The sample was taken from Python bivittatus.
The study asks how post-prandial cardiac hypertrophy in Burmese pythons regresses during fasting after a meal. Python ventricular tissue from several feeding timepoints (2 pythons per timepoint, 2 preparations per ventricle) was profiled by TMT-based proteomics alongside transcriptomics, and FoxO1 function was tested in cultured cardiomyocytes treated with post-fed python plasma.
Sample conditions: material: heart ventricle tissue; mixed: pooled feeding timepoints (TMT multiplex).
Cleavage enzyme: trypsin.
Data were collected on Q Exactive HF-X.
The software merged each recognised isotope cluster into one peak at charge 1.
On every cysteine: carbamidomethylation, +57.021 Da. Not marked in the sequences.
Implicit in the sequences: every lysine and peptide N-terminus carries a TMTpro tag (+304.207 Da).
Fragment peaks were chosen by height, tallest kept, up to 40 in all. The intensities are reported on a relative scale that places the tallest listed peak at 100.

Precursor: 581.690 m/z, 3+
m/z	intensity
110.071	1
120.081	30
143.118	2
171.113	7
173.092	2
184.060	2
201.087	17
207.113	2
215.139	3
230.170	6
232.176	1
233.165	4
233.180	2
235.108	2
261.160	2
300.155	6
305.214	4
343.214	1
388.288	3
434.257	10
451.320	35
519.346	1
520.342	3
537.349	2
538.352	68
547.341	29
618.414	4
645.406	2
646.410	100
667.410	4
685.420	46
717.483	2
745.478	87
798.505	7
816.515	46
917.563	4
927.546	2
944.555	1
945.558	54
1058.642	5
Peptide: ELVVAELFSK
Match probability: 0.99
Theoretical neutral mass: 1742.0475 Da | Explained intensity: 96% | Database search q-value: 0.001
Explained peaks: 120.081 [immonium F], 143.118 [internal-VA-CO], 171.113 [internal-VA], 173.092 [internal-AE-CO], 201.087 [internal-AE], 207.113 [internal-FS-CO], 233.165 [internal-LF-CO], 235.108 [internal-FS], 261.160 [internal-LF], 300.155 [internal-VAE], 305.214 [tag ion], 343.214 [y3^2], 434.257 [b1], 451.320 [y1], 519.346 [a2], 520.342 [y2-H2O], 538.352 [y2], 547.341 [b2], 618.414 [a3], 646.410 [b3], 667.410 [y3-H2O], 685.420 [y3], 717.483 [a4], 745.478 [b4], 798.505 [y4], 816.515 [b5], 917.563 [a6], 927.546 [y5], 945.558 [b6], 1058.642 [b7]